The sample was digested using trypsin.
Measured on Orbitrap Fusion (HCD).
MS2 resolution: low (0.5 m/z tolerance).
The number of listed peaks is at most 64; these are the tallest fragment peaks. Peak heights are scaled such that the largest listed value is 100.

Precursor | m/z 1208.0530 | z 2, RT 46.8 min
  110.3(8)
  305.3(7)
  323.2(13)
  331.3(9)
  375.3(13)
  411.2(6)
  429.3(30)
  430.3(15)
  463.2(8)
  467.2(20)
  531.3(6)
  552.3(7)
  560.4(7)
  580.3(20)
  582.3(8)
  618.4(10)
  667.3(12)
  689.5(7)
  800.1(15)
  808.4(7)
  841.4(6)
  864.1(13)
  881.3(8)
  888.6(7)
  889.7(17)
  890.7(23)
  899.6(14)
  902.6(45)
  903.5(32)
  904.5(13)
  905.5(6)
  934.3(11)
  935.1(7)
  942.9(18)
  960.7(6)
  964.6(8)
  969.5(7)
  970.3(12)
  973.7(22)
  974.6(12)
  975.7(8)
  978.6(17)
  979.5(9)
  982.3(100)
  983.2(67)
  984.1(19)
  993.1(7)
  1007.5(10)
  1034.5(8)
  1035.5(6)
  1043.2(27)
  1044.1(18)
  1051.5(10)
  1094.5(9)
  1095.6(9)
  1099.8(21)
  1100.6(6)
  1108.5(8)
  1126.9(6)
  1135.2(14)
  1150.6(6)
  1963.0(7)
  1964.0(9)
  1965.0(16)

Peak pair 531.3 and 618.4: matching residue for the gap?
Spacing 87.1 -> serine (S), residue mass 87.0.

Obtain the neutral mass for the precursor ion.
Mass (neutral) 2414.091 Da, computed as (m/z − 1.00728) × 2.

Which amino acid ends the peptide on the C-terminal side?
That is lysine (K).

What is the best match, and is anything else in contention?
AEEHISSSHGDVDYAQASAELAK
Match confidence: confident, 99%

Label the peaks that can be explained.
m/z 110.3: Imm-H
m/z 331.3: y3
m/z 467.2: b4
m/z 531.3: y5
m/z 552.3: a5
m/z 580.3: b5
m/z 618.4: y6
m/z 667.3: b6
m/z 689.5: y7
m/z 800.1: b15^2
m/z 841.4: b8
m/z 864.1: b16^2
m/z 888.6: y9
m/z 899.6: b17^2
m/z 942.9: b18^2
m/z 960.7: b9-18
m/z 978.6: b9
m/z 979.5: b9+i
m/z 1007.5: a10
m/z 1043.2: b20^2 or y20^2
m/z 1051.5: y10
m/z 1135.2: b22^2
m/z 1150.6: b11

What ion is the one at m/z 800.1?
That peak, m/z 800.1, is b15^2: the first 15 residues (AEEHISSSHGDVDYA), charge 2+.